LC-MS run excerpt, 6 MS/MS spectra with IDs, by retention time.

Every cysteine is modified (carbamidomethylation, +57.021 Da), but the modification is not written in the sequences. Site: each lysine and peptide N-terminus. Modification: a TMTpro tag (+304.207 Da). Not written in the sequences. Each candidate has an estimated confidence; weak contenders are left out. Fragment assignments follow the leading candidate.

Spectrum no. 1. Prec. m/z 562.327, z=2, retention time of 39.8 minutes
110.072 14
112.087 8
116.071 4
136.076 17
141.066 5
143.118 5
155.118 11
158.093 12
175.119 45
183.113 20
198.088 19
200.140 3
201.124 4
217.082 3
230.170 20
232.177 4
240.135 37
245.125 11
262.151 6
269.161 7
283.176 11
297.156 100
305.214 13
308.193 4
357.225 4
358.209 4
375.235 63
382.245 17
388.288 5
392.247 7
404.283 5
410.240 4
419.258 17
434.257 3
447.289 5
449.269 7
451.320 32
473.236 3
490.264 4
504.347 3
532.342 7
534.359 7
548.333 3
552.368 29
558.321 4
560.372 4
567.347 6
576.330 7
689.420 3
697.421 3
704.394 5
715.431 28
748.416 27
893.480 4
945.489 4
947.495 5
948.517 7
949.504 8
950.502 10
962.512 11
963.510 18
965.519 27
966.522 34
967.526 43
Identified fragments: 175.119 is y1 +R | 262.151 is y2 +S | 375.235 is y3 +L | 490.264 is y4 +D | 704.394 is y6 +IT | 419.258 is b1 +N | 532.342 is b2 +I | 748.416 is b4 +TD | 158.093 is y1-17 | 245.125 is y2-17 | 357.225 is y3-18 | 358.209 is y3-17 | 473.236 is y4-17 | 504.347 is a2 | 112.087 is Imm-R-17 | 305.214 is cleaved tag
Assignment: NITDLSR with an M+1 precursor (confident, 99%)
Share of listed intensity explained: 27%
Order not shown by the fragments: none

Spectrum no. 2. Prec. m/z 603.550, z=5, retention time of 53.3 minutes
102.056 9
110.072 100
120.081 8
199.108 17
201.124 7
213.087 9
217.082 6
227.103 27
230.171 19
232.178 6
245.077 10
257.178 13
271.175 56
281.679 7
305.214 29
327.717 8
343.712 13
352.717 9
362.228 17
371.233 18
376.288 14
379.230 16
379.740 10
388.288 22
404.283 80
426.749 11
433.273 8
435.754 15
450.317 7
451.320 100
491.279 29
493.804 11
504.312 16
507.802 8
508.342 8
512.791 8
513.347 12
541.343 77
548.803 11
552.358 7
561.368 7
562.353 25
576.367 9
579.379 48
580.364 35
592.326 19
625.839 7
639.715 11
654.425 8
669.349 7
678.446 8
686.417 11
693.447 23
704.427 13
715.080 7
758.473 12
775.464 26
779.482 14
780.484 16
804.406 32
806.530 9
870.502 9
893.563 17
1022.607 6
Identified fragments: 451.320 is y1 +K | 580.364 is y2 +E | 693.447 is y3 +L | 806.530 is y4 +L | 893.563 is y5 +S | 1022.607 is y6 +E | 639.715 is y11^3 | 715.080 is y13^3 +PE | 404.283 is b1 +V | 541.343 is b2 +H | 271.175 is b2^2 | 654.425 is b3 +I | 327.717 is b3^2 | 371.233 is b4^2 +S | 870.502 is b5 +E | 435.754 is b5^2 | 548.803 is b7^2 +PE | 562.353 is y2-18 | 281.679 is y2-18^2 | 362.228 is b4-18^2 | 426.749 is b5-18^2 | 376.288 is a1 | 513.347 is a2 | 199.108 is internal-EP-28 | 201.124 is internal-IS | 217.082 is internal-SE | 227.103 is internal-EP | 758.473 is internal-PEVK | 102.056 is Imm-E | 110.072 is Imm-H | 305.214 is cleaved tag
Assignment: VHISEPEPEVKHESLLEK with an M+1 precursor (confident, 99%)
Share of listed intensity explained: 63%
Order not shown by the fragments: P6-E7, P8-H12

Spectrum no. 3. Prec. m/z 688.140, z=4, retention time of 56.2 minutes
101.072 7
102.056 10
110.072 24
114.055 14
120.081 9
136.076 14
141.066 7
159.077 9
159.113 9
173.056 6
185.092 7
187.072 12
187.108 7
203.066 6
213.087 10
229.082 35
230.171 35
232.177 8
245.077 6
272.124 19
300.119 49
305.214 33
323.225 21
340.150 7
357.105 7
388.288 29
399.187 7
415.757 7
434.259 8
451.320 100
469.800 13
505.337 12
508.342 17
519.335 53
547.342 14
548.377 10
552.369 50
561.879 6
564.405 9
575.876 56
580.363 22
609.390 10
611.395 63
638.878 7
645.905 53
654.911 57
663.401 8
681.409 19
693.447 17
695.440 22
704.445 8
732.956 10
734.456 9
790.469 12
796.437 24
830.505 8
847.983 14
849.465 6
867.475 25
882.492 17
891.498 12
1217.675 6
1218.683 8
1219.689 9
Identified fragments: 451.320 is y1 +K | 552.369 is y2 +T | 681.409 is y3 +E | 796.437 is y4 +D | 867.475 is y5 +A | 469.800 is b4^2 | 519.335 is b5^2 +V | 575.876 is b6^2 +L | 611.395 is b7^2 +A | 654.911 is b8^2 +S | 704.445 is b9^2 +V | 732.956 is b10^2 +G | 790.469 is b11^2 +D | 847.983 is b12^2 +D | 891.498 is b13^2 +S | 663.401 is y3-18 | 849.465 is y5-18 | 645.905 is b8-18^2 | 695.440 is b9-18^2 | 882.492 is b13-18^2 | 141.066 is internal-AS-18 | 159.077 is internal-AS | 159.113 is internal-SV-28 | 173.056 is internal-GD | 187.072 is internal-AD | 187.108 is internal-SV | 203.066 is internal-DS | 245.077 is internal-DE | 272.124 is internal-VGD | 102.056 is Imm-E | 305.214 is cleaved tag
Assignment: KGGSVLASVGDDSVADETK with an M+2 precursor (confident, 99%)
Share of listed intensity explained: 62%
Order not shown by the fragments: K1-S4

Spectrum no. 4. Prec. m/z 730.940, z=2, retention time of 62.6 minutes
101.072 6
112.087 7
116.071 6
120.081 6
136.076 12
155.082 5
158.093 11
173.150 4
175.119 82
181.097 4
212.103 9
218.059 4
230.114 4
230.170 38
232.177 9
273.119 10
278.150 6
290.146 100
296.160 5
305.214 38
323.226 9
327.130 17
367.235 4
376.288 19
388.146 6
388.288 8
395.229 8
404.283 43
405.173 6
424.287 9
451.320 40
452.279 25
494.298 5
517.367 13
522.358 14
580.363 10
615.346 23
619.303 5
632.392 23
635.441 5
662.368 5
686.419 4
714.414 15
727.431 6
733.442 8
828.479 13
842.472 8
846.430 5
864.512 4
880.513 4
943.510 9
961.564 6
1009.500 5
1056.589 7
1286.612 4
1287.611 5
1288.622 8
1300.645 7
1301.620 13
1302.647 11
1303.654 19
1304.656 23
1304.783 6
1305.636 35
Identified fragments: 451.320 is y1 +K | 580.363 is y2 +E | 727.431 is y3 +F | 828.479 is y4 +T | 943.510 is y5 +D | 1056.589 is y6 +I | 404.283 is b1 +V | 517.367 is b2 +I | 632.392 is b3 +D | 733.442 is b4 +T | 880.513 is b5 +F | 376.288 is a1 | 120.081 is Imm-F | 305.214 is cleaved tag
Assignment: VIDTFEK with an M+1 precursor (confident, 99%)
Share of listed intensity explained: 27%
Order not shown by the fragments: none

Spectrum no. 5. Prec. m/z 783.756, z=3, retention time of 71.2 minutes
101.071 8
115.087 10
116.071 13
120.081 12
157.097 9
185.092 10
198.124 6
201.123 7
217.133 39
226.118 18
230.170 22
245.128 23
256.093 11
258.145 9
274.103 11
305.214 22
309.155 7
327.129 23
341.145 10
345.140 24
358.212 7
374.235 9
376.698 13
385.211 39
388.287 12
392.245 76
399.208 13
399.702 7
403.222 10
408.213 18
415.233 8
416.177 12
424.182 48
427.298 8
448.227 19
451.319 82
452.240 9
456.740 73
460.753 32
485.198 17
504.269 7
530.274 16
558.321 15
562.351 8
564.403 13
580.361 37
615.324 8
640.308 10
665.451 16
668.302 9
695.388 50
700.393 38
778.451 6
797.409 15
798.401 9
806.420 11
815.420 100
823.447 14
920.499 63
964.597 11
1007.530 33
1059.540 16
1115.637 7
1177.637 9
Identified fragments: 451.319 is y1 +K | 580.361 is y2 +E | 695.388 is y3 +D | 823.447 is y4 +Q | 920.499 is y5 +P | 460.753 is y5^2 | 1007.530 is y6 +S | 504.269 is y6^2 | 1177.637 is y8 +GI | 392.245 is b1 +S | 700.393 is b4 +PPN | 815.420 is b5 +D | 1059.540 is b7 +PF | 562.351 is y2-18 | 806.420 is y4-17 | 403.222 is y4-18^2 | 452.240 is y5-17^2 | 797.409 is b5-18 | 798.401 is b5-17 | 157.097 is internal-SP-28 | 185.092 is internal-SP | 198.124 is internal-PQ-28 | 201.123 is internal-IS | 217.133 is internal-PF-28 | 226.118 is internal-PQ | 245.128 is internal-PF | 258.145 is internal-GIS | 309.155 is internal-PPN | 327.129 is internal-PND | 341.145 is internal-PQD | 358.212 is internal-PFL | 415.233 is internal-PFLG | 424.182 is internal-PPND | 668.302 is internal-PPNDPF | 101.071 is Imm-Q | 120.081 is Imm-F | 305.214 is cleaved tag
Assignment: SPPNDPFLGISPQDEK (confident, 99%)
Share of listed intensity explained: 67%
Order not shown by the fragments: P2-N4, P6-F7, G9-I10

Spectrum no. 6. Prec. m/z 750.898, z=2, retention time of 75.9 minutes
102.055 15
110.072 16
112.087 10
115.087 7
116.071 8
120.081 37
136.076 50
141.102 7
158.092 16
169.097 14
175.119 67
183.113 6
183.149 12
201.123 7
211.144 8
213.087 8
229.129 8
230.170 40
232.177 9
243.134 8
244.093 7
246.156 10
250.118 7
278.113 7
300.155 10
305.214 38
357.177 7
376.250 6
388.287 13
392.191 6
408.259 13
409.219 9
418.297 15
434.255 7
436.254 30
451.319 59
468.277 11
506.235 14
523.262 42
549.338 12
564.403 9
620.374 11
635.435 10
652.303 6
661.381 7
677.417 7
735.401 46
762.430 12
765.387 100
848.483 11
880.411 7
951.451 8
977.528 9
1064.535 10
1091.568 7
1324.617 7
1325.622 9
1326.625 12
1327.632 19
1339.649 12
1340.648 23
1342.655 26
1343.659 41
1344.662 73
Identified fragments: 175.119 is y1 +R | 246.156 is y2 +A | 409.219 is y3 +Y | 523.262 is y4 +N | 652.303 is y5 +E | 765.387 is y6 +L | 880.411 is y7 +D | 951.451 is y8 +A | 1064.535 is y9 +L | 436.254 is b1 +M | 549.338 is b2 +L | 620.374 is b3 +A | 735.401 is b4 +D | 848.483 is b5 +L | 977.528 is b6 +E | 1091.568 is b7 +N | 158.092 is y1-17 | 229.129 is y2-17 | 392.191 is y3-17 | 506.235 is y4-17 | 408.259 is a1 | 243.134 is internal-LE | 244.093 is internal-EN | 250.118 is internal-NY-28 | 278.113 is internal-NY | 300.155 is internal-LAD | 357.177 is internal-LEN | 102.055 is Imm-E | 112.087 is Imm-R-17 | 136.076 is Imm-Y | 305.214 is cleaved tag
Assignment: MLADLENYAR with an M+1 precursor (confident, 99%)
Share of listed intensity explained: 52%
Order not shown by the fragments: none

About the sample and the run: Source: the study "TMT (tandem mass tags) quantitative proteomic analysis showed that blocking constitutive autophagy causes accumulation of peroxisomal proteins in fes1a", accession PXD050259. Sample origin: Arabidopsis thaliana. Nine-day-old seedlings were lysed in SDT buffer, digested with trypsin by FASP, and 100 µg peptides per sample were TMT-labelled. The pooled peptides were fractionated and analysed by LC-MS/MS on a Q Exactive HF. The enzyme used for digestion was trypsin. Instrument = Q Exactive HF; fragmentation = HCD.